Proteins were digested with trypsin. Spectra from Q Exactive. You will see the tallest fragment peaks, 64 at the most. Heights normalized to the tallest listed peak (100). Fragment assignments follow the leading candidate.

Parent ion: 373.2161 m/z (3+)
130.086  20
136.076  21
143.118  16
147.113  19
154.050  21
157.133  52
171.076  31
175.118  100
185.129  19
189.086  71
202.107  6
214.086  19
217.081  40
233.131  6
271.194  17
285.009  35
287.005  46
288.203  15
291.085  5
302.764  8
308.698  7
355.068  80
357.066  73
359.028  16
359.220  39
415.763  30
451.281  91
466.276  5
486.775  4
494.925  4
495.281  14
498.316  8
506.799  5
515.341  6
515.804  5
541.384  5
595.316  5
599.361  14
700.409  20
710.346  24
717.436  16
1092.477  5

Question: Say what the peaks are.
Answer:
- 175.118: y1 +R
- 515.341: y4 +ALR
- 308.698: y5++ +T
- 717.436: y6 +T
- 359.220: y6++
- 415.763: y7++ +I
- 451.281: y8++ +A
- 515.804: y9++ +E
- 217.081: b2 +SE
- 498.316: y4-NH3
- 599.361: y5-NH3
- 700.409: y6-NH3
- 506.799: y9-H2O++
- 189.086: a2
- 157.133: int AI-CO
- 185.129: int AI

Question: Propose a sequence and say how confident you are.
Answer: {"SEAITTALRR": "99%"}